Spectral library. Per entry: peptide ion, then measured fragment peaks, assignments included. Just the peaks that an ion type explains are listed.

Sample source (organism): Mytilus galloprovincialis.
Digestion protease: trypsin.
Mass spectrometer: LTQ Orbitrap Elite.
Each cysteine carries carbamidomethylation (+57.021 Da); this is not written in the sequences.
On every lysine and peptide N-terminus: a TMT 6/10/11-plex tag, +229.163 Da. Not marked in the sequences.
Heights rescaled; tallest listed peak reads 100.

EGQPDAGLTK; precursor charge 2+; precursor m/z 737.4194
230.170(100) tag ion
930.543(77) y7
544.292(65) b3
718.465(63) y5
756.371(60) b5
516.297(49) a3
376.275(34) y1
416.234(31) b2
359.213(29) b1
Est. probability: 99%

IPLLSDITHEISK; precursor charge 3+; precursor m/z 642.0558
230.170(100) tag ion
868.532(90) b6
110.071(84) imm. H
343.254(67) b1
705.431(60) y4
463.307(45) y2
553.389(42) b3
576.390(27) y3
981.622(25) b7
842.485(21) y5
315.260(19) a1
526.286(19) internal-PLLSD
324.228(16) internal-PLL
Est. probability: 99%

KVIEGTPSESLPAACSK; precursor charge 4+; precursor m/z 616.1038
862.468(100) y6
230.170(84) tag ion
1086.692(82) b6
623.339(80) y3
694.378(75) y4
765.415(69) y5
376.276(50) y1
463.309(38) y2
1058.695(31) a6
102.055(18) imm. E
799.585(15) b3
686.499(15) b2
985.645(14) b5
1468.843(14) b10-18
928.620(14) b4
401.169(12) internal-PSES
240.135(11) internal-PAA
543.853(11) b6^2+
844.455(11) y6-18
587.430(10) b1
Est. probability: 99%